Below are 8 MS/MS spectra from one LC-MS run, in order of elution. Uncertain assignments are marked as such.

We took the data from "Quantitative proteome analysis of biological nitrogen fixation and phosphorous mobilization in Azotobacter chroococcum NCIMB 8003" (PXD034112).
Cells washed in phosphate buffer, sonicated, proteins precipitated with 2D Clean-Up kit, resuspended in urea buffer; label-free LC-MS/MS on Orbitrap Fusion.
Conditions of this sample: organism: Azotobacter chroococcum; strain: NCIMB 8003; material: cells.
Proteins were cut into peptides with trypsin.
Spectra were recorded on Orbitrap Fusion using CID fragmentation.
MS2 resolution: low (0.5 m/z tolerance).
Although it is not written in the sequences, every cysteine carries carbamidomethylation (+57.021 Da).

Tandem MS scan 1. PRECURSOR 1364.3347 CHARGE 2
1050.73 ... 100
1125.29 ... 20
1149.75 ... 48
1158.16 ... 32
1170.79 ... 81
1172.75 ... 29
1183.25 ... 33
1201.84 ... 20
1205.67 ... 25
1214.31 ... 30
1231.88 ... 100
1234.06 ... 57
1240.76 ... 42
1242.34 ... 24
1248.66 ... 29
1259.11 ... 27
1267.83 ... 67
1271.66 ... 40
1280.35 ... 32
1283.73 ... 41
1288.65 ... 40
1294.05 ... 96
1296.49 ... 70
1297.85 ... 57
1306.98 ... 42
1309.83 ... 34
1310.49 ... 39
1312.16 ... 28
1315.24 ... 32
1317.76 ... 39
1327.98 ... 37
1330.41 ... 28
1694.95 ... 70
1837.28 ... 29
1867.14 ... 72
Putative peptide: no peptide assigned

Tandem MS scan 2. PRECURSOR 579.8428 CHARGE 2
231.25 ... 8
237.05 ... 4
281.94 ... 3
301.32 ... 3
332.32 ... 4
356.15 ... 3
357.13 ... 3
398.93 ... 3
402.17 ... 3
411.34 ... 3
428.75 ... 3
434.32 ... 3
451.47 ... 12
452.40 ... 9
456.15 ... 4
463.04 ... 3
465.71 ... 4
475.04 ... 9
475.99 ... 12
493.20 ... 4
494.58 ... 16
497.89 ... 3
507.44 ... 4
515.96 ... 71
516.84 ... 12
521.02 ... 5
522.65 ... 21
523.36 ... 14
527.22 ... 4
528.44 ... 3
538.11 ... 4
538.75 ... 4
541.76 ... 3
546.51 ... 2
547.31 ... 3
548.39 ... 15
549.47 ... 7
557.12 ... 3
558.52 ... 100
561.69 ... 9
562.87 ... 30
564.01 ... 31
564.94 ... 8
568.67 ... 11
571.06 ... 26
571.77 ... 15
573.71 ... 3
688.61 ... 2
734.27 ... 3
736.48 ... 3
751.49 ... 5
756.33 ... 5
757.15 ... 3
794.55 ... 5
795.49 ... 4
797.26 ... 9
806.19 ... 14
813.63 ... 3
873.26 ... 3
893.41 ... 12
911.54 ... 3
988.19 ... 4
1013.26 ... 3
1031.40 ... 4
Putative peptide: none found

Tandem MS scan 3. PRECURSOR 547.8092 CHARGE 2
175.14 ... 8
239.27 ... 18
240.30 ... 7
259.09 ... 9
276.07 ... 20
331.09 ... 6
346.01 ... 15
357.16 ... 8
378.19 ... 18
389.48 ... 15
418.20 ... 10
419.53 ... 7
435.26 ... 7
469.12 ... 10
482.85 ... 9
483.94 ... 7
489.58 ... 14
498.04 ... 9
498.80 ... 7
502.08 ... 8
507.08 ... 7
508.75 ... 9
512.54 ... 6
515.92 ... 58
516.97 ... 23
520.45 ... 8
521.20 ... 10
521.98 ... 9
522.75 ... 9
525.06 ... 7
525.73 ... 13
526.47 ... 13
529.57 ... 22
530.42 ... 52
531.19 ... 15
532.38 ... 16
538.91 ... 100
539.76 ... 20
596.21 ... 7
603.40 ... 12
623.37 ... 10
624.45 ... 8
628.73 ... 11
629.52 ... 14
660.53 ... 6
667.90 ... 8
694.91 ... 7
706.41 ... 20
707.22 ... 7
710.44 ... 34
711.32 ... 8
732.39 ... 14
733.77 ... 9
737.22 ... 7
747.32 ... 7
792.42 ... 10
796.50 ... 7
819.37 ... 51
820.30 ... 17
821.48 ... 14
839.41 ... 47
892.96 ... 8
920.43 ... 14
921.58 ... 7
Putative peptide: VRESAYLTR
Probability correct: 0.95
Other candidates: nothing close
Elemental formula: C47H79N15O15
Monoisotopic mass: 1093.5880 Da
Peak assignments: [(538.91, "precursor-H2O++"), (819.37, "b7+"), (839.41, "y7+"), (710.44, "y6+"), (276.07, "y2+"), (706.41, "b6+"), (239.27, "b2-NH3+"), (820.30, "b7+ 13C"), (389.48, "y3+"), (920.43, "b8+"), (623.37, "y5+"), (259.09, "y2-NH3+"), (357.16, "a3+"), (711.32, "y6+ 13C"), (175.14, "y1+"), (707.22, "b6+ 13C"), (921.58, "b8+ 13C")]

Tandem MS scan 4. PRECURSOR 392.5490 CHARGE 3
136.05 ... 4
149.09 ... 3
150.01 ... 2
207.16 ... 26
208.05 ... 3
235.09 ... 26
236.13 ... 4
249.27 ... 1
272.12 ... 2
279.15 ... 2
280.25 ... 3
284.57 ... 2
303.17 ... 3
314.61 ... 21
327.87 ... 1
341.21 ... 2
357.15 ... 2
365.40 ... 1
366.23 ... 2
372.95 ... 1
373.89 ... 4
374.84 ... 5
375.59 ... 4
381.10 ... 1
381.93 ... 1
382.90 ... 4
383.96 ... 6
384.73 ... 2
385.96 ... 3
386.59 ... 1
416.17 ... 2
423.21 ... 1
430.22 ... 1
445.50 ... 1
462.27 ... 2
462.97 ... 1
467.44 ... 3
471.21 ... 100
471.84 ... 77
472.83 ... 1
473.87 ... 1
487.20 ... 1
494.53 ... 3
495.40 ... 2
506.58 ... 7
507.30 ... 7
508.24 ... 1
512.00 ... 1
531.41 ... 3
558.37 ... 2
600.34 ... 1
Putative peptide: YAPNAKDLAGR
Probability correct: 0.90
Other candidates: nothing close
Elemental formula: C51H82N16O16
Monoisotopic mass: 1174.6095 Da
Peak assignments: [(471.21, "y9++"), (235.09, "b2+"), (207.16, "a2+"), (531.41, "y5+"), (303.17, "y3+")]

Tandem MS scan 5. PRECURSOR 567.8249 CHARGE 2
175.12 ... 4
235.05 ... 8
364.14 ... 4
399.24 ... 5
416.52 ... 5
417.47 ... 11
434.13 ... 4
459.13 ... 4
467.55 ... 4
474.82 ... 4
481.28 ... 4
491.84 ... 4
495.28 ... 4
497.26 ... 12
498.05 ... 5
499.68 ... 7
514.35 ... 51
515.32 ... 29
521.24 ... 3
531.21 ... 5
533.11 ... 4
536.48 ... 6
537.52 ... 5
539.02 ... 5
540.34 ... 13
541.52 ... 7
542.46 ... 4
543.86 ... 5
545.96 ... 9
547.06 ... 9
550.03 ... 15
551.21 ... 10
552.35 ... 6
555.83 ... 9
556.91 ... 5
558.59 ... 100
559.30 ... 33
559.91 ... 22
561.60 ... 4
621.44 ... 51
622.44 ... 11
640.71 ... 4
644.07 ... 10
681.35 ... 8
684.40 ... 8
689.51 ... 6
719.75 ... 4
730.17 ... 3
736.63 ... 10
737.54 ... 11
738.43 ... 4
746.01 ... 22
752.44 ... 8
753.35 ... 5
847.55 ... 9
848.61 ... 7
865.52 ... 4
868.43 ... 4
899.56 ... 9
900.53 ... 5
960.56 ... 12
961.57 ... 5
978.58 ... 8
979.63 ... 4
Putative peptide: RIEDVAYLR
Probability correct: 0.98
Other candidates: nothing close
Elemental formula: C50H83N15O15
Monoisotopic mass: 1133.6193 Da
Peak assignments: [(558.59, "precursor-H2O++"), (621.44, "y5+"), (514.35, "b4+"), (497.26, "b4-NH3+"), (960.56, "b8+"), (622.44, "y5+ 13C"), (736.63, "y6+"), (847.55, "b7+"), (978.58, "y8+"), (684.40, "b6+"), (399.24, "b3+"), (175.12, "y1+"), (865.52, "y7+"), (979.63, "y8+ 13C")]

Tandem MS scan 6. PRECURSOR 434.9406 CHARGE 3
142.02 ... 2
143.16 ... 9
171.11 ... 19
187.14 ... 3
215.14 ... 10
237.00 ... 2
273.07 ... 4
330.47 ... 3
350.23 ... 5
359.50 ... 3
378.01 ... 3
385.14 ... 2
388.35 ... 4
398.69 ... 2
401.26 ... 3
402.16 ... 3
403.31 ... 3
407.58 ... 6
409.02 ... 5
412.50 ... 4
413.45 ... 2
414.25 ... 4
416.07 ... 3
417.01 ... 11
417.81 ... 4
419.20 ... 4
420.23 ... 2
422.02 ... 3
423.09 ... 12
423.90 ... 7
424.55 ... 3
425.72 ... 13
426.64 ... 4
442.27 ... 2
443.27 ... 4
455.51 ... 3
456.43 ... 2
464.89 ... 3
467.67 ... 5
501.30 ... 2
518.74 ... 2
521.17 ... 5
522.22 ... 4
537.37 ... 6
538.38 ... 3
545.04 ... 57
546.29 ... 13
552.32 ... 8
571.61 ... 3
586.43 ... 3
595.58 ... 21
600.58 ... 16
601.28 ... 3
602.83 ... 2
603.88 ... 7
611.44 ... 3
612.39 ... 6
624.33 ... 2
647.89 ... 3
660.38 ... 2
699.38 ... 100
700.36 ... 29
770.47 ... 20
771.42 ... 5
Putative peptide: LTFQVKVVNVR
Probability correct: 0.25
Other candidates: something else - 0.75
Peak assignments: [(699.38, "b6-H2O+"), (545.04, "y9++"), (700.36, "b6-H2O+ 13C"), (595.58, "y10++"), (215.14, "b2+"), (388.35, "y3+"), (187.14, "a2+")]

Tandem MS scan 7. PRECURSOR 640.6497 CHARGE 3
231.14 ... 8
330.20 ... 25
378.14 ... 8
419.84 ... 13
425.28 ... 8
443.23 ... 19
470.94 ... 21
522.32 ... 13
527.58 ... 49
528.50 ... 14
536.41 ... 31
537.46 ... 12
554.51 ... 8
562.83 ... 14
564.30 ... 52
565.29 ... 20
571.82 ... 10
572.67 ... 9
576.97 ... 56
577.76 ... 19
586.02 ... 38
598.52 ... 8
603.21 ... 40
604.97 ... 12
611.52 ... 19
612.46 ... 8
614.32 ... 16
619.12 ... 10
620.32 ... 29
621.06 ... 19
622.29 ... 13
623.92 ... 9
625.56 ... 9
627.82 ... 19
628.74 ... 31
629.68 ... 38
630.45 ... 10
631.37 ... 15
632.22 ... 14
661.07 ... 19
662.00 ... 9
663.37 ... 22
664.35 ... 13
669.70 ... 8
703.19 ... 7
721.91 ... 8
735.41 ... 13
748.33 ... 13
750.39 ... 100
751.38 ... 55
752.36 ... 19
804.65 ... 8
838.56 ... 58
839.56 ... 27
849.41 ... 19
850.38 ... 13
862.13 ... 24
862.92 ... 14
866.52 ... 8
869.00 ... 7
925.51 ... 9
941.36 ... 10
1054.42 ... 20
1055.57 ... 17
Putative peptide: QGVGSHGYGDLVSVWCAK
Probability correct: 0.85
Other candidates: something else - 0.15
Elemental formula: C84H126N24O26S
Monoisotopic mass: 1918.8996 Da
Peak assignments: [(750.39, "y6+"), (576.97, "b12-H2O++"), (751.38, "y6+ 13C"), (564.30, "y4+"), (586.02, "b12++"), (629.68, "b13++"), (536.41, "b11++"), (663.37, "y5+"), (470.94, "b10-H2O++"), (565.29, "y4+ 13C"), (849.41, "y7+"), (850.38, "y7+ 13C"), (425.28, "y7++"), (378.14, "y3+")]

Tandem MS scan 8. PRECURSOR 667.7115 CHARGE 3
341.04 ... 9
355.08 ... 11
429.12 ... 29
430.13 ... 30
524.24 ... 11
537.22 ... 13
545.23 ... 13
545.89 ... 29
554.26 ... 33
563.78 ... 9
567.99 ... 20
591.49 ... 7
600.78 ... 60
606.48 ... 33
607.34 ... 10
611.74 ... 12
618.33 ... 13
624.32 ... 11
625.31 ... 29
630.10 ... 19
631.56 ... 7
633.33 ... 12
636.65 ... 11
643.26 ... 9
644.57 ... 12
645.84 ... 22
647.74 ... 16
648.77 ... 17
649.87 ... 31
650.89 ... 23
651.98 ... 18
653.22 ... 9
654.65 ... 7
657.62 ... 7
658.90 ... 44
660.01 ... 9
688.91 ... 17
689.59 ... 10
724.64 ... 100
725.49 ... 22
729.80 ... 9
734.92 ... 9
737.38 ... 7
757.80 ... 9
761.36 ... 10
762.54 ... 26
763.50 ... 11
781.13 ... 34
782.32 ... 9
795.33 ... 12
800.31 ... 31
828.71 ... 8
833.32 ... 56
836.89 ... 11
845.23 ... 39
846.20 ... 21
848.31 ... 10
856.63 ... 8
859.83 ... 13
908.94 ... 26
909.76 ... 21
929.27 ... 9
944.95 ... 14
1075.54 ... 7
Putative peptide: LAQQIAELFQLRQSEAR
Probability correct: 0.98
Other candidates: nothing close
Elemental formula: C87H145N27O27
Monoisotopic mass: 2000.0803 Da
Peak assignments: [(724.64, "y12++"), (845.23, "y14++"), (781.13, "y13++"), (606.48, "y15+++"), (554.26, "b5+"), (625.31, "b6+"), (908.94, "y15++"), (567.99, "y9++"), (688.91, "y11++"), (737.38, "b7-NH3+")]